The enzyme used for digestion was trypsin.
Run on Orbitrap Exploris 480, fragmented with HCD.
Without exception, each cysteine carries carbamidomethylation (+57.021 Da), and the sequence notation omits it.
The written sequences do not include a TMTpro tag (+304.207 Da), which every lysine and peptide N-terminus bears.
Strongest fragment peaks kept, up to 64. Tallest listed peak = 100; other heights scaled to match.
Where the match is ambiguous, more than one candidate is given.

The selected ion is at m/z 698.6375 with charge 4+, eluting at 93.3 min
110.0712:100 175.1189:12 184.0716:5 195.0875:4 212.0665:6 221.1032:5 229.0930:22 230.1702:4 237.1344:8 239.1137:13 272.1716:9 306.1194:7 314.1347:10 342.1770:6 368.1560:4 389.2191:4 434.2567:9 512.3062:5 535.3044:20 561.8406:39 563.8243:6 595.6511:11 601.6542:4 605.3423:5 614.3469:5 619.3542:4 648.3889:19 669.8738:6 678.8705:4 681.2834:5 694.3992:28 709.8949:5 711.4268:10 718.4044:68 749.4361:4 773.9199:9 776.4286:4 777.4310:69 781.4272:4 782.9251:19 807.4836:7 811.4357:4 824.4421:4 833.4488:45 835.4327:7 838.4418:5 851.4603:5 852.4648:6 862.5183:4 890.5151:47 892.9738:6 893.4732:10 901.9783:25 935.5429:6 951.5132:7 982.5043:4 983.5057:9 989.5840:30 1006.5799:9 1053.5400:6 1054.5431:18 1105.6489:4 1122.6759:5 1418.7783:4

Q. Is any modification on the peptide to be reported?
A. No modification to report.

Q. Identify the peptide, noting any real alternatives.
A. ETIELVHTEPTDVAQLPSRVPR
ID confidence: very strong, 99%

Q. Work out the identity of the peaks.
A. imm H 110.07, b4+ 777.43, y13++ 718.40, b5+ 890.52, y15++ 833.45, y10++ 561.84, b6+ 989.58, y6-NH3+ 694.40, y16++ 901.98, b2+ 535.30, b3+ 648.39, y14++ 782.93, int HT 239.11, y1+ 175.12, y6+ 711.43, int PTD 314.13, y16-NH3++ 893.47, b1+ 434.26, y14-H2O++ 773.92, y2+ 272.17, y9-NH3+ 1006.58, int VH 237.13, y7-NH3+ 807.48, y17++ 951.51, b12++ 835.43, b7++ 563.82, y8-NH3+ 935.54, y16-H2O++ 892.97, y12++ 669.87, y10+ 1122.68, b8++ 614.35, y9++ 512.31, b8-H2O++ 605.34, int HT-H2O 221.10, y13-NH3++ 709.89, y13-NH3+ 1418.78, int HTE 368.16, b9++ 678.87, y16+++ 601.65, y11++ 619.35, a4+ 749.44, a5+ 862.52, y15-H2O++ 824.44, y10-NH3+ 1105.65

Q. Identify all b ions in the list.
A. b1, b2, b3, b4, b5, b6, b7, b8, b9 and b12.

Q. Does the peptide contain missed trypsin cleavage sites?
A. No cut occurred after R19, so the count is 1.